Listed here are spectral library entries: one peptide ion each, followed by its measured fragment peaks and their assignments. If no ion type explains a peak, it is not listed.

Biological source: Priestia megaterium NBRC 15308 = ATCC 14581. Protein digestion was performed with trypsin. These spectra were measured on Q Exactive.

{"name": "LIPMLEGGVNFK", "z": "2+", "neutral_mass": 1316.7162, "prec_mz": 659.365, "mass_to_charge": [104.053, 120.081, 129.102, 130.086, 147.112, 199.180, 214.119, 227.175, 294.181, 328.162, 342.185, 343.158, 391.196, 408.223, 471.225, 564.313, 621.334, 732.367, 750.376, 863.463, 994.500, 1091.563], "relInt": [10, 26, 36, 19, 28, 100, 8, 11, 19, 3, 23, 3, 15, 31, 6, 4, 52, 16, 34, 63, 24, 8], "annotation": ["immonium M", "immonium F", "y1-H2O", "y1-NH3", "y1", "a2", "int GGV", "b2", "y2", "int GGVN", "int IPM", "int EGGV", "y3-NH3", "y3", "int PMLE", "y5", "y6", "y7-H2O", "y7", "y8", "y9", "y10"]}
Confidence in the match: 99%

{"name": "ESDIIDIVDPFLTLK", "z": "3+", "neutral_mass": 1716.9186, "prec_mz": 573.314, "mass_to_charge": [120.080, 129.102, 130.086, 147.112, 314.097, 332.110, 342.203, 358.213, 359.729, 360.156, 361.244, 417.195, 427.182, 445.195, 474.328, 540.266, 621.404, 718.448], "relInt": [29, 24, 14, 22, 23, 18, 22, 26, 17, 15, 37, 20, 23, 15, 22, 16, 15, 100], "annotation": ["immonium F", "y1-H2O", "y1-NH3", "y1", "b3-H2O", "b3", "int DII", "int PFL", "y6(2+)", "int DPF", "y3", "a4", "b4-H2O", "b4", "y4", "b5-H2O", "y5", "y6"]}
Confidence in the match: 99%

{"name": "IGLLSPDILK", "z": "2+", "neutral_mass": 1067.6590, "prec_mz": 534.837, "mass_to_charge": [84.081, 86.097, 129.102, 130.086, 143.118, 147.113, 171.113, 173.129, 199.180, 201.123, 213.087, 227.175, 260.197, 284.197, 300.119, 326.171, 373.280, 413.204, 585.359, 672.393, 785.472], "relInt": [2, 100, 2, 2, 6, 3, 13, 1, 6, 2, 5, 2, 2, 6, 3, 4, 2, 2, 4, 6, 2], "annotation": ["immonium K-NH3", "immonium L/I", "y1-H2O", "y1-NH3", "a2", "y1", "b2", "int LS-CO", "int LL-CO", "int LS", "int PD", "int LL", "y2", "b3", "int SPD", "int PDI", "y3", "int LSPD", "y5", "y6", "y7"]}
Confidence in the match: 99%